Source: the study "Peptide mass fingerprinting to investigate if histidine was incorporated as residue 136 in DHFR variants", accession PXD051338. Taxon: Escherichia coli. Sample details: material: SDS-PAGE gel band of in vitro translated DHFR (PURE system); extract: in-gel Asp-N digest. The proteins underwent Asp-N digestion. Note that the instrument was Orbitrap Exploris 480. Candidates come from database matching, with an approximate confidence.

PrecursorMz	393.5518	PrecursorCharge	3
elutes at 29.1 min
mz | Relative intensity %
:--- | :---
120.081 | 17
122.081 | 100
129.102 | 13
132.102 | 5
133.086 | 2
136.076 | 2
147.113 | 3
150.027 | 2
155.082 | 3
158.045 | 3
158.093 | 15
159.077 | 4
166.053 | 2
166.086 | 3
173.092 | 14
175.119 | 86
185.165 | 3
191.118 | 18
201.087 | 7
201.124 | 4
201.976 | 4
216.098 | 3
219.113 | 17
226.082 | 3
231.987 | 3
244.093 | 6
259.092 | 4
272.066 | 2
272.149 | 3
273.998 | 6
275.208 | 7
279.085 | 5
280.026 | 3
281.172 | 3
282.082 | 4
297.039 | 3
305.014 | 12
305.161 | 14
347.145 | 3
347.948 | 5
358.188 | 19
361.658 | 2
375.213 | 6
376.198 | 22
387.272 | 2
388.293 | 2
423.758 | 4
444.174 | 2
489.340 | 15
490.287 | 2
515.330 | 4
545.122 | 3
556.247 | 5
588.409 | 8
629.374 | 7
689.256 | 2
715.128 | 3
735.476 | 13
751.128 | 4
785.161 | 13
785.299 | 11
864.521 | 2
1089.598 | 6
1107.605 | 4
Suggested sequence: AENEFVTIKK
Reliability: 0.65
Alternative assignments: AENEFVTLKK, 0.30
Mass alone cannot separate the I and L versions.
Assigned peaks (top candidate):
ion	m/z
Imm-F	120.081
y4	489.340
a2	173.092
y1-H2O	129.102
y6	735.476
y5	588.409
b2	201.087
y2	275.208
y9-H2O	1089.598
y7-H2O 2+	423.758
y9	1107.605
y1	147.113
y3	388.293
b4	444.174
y7	864.521